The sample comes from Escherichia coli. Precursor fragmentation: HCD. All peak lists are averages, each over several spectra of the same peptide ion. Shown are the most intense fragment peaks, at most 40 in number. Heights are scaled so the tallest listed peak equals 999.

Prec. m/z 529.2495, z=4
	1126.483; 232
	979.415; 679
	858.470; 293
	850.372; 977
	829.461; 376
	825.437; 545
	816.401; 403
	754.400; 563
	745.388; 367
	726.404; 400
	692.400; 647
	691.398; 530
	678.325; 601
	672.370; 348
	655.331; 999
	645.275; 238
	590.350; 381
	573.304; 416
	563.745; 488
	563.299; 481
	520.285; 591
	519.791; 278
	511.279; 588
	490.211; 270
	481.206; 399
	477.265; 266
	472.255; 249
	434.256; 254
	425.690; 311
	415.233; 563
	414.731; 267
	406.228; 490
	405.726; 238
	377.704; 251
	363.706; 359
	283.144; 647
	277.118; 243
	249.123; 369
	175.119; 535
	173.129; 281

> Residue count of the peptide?
17 residues.

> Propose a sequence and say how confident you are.
TWRPNVAYFEGDN[+0.9840]EMKR (very high)

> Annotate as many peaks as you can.
m/z 175.12: y1
m/z 434.26: y3
m/z 563.30: y4
m/z 678.33: y5
m/z 850.37: y7
m/z 425.69: y7^2+
m/z 979.42: y8
m/z 490.21: y8^2+
m/z 1126.48: y9
m/z 563.75: y9^2+
m/z 645.28: y10^2+
m/z 655.33: b5
m/z 754.40: b6
m/z 377.70: b6^2+
m/z 825.44: b7
m/z 481.21: y8-H2O^2+
m/z 726.40: a6
m/z 249.12: int. FE-CO
m/z 277.12: int. FE

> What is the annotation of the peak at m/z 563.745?
The ion y9^2+ accounts for m/z 563.745: the last 9 residues (FEGDNEMKR), charge 2+.

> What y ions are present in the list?
y1, y3, y4, y5, y7, y8, y9 and y10.

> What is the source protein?
Aspartate 1-decarboxylase (panD, P0A790), residues 100 to 116.